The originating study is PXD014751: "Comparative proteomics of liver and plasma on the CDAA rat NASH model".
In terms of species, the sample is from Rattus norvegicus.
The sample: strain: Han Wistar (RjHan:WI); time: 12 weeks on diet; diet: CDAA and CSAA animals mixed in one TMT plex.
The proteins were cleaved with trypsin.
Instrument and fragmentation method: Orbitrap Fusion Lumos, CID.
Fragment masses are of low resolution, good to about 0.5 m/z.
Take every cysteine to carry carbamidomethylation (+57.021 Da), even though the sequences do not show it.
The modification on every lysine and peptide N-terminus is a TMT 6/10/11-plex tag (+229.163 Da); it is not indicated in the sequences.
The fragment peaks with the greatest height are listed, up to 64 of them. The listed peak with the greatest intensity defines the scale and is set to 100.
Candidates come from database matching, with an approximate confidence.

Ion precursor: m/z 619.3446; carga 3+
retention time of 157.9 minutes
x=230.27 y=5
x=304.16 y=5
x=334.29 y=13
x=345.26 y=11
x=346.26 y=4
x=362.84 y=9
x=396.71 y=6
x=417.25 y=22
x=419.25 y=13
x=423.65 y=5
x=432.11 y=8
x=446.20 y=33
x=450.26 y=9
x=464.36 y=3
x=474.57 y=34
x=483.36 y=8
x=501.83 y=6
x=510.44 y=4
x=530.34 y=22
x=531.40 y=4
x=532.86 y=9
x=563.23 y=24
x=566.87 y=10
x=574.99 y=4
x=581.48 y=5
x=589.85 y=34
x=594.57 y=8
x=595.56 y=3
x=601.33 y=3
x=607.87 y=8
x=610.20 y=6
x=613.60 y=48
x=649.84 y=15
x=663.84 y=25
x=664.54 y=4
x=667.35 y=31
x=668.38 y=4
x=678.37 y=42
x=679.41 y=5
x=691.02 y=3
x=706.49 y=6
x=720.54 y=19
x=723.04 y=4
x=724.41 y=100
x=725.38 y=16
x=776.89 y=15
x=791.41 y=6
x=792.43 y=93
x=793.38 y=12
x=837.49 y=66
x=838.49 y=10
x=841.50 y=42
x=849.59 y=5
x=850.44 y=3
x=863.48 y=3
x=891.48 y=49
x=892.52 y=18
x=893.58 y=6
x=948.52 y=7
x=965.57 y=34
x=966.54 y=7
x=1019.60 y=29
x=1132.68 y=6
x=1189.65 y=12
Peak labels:
304.16	y2
417.25	y3
530.34	y4
667.35	y5
334.29	y5++
724.41	y6
362.84	y6++
837.49	y7
419.25	y7++
965.57	y8
483.36	y8++
532.86	y9++
589.85	y10++
450.26	b2
563.23	b3
678.37	b4
792.43	b5
891.48	b6
446.20	b6++
1019.60	b7
510.44	b7++
1132.68	b8
566.87	b8++
1189.65	b9
663.84	b10++
720.54	b11++
841.50	b13++
706.49	y6-H2O
948.52	y8-NH3
863.48	a6
613.60	precursor-H2O+++
531.40	y4 13C
668.38	y5 13C
679.41	b4 13C
725.38	y6 13C
793.38	b5 13C
838.49	y7 13C
892.52	b6 13C
966.54	y8 13C
Match: GYLDNVQLGHILER
Est. probability: 99%
Not ruled out: none close
Error: -1.9 ppm | Intensity explained: 83% | Bonds covered: 12 of 13 | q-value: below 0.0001 | From protein: ATP-binding cassette sub-family D member 3 (Abcd3, P16970) | Residues: 544-557 | Species: Rattus norvegicus | Observed mass: 1855.012 Da | Order not fixed by the main ion series: G1-Y2